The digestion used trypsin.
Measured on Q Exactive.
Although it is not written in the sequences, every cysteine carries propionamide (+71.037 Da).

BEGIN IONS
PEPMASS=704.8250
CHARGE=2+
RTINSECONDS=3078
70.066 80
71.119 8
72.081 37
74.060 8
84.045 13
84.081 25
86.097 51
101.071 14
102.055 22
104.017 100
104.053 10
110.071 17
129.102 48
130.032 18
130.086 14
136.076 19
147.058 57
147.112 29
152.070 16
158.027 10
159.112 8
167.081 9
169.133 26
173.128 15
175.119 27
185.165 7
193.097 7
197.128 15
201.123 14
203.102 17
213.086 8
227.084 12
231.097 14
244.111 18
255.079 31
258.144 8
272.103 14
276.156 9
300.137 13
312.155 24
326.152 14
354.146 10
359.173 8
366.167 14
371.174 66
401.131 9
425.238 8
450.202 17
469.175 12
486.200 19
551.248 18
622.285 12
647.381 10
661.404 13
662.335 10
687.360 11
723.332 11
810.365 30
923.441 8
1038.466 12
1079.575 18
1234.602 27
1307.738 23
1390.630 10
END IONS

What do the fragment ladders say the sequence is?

Neutral precursor mass: 1407.635 Da, from m/z 704.8250 at charge 2+.

y series, read from the C-terminus, beginning at water plus a proton (19.018):
y1 147.112: +128.094 = K
y2 276.156: +129.044 = E
y3 450.202: +174.046 = C(+71.04)
y4 551.248: +101.046 = T
y5 622.285: +71.037 = A
y6 723.332: +101.047 = T
y7 810.365: +87.033 = S
y8 923.441: +113.076 = L/I
y9 1038.466: +115.025 = D
y11 1234.602: +196.136 = perhaps P + V (order unknown)
Between the last y ion and the whole peptide (MH+): 174.04 = C(+71.04)

Starting from a proton (1.007), the b series reads from the N-terminus:
b2 272.103: +271.096 = perhaps C(+71.04) + P (order unknown)
b3 371.174: +99.071 = V
b4 486.200: +115.026 = D

Joining the ladders at b 272.103 and y 1234.602: 97.06 = P

The peptide comes out as CPVDLSTATCEK, calculated mass 1407.637 Da. Telling L from I takes more than these masses.

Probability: 0.99
What each peak is: 70.066 (immonium P), 72.081 (immonium V), 74.060 (immonium T), 84.045 (immonium E-H2O), 84.081 (immonium K-NH3), 86.097 (immonium L/I), 102.055 (immonium E), 129.102 (y1-H2O), 130.086 (y1-NH3), 147.058 (a1), 147.112 (y1), 169.133 (internal PV-CO), 173.128 (internal LS-CO), 197.128 (internal PV), 201.123 (internal LS), 244.111 (a2), 258.144 (y2-H2O), 272.103 (b2), 276.156 (y2), 312.155 (internal PVD), 371.174 (b3), 425.238 (internal PVDL), 450.202 (y3), 486.200 (b4), 551.248 (y4), 622.285 (y5), 723.332 (y6), 810.365 (y7), 923.441 (y8), 1038.466 (y9), 1234.602 (y11)